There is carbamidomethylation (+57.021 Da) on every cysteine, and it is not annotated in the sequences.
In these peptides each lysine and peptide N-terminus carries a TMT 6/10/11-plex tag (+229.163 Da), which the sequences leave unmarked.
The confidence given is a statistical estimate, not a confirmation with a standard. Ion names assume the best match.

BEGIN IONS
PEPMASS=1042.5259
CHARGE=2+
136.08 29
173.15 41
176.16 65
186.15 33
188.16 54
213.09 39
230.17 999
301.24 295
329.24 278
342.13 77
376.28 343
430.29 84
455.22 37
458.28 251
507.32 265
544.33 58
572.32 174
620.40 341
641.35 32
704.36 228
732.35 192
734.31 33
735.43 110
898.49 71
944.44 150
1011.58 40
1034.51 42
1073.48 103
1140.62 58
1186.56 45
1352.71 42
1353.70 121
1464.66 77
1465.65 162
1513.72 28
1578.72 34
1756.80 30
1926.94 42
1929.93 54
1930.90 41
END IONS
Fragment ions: 376.28 y1; 507.32 y2; 620.40 y3; 735.43 y4; 898.49 y5; 1011.58 y6; 1140.62 y7; 1352.71 y9; 329.24 b1; 458.28 b2; 572.32 b3; 732.35 b4; 944.44 b6; 1073.48 b7; 1186.56 b8; 1464.66 b10; 301.24 a1; 430.29 a2; 544.33 a3; 704.36 a4; 213.09 internal PD; 342.13 internal PDE; 455.22 internal PDEL; 136.08 imm(Y); 230.17 whole tag
Peptide candidates: {"VENCPDELYDIMK": 0.99}
Modified residues: only the fixed ones
Elemental formula: C85[13C]8H148N18[15N]2O29S2
Calculated monoisotopic mass: 2083.0372 Da
Precursor error: +0.0 ppm
Cleavages seen: 11 of 12
From protein: Tyrosine-protein kinase Lyn (LYN, P07948)
Protein positions: 465-477
Observed mass: 2083.037 Da
Stretches of unproven order: P5-D6

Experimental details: The sample analysed here came from Homo sapiens. Sample conditions: material: lysate mix of HEK293, K-562, HepG2 cells and placenta; method: kinobeads pull-down, TMT labelled. Digestion enzyme: trypsin.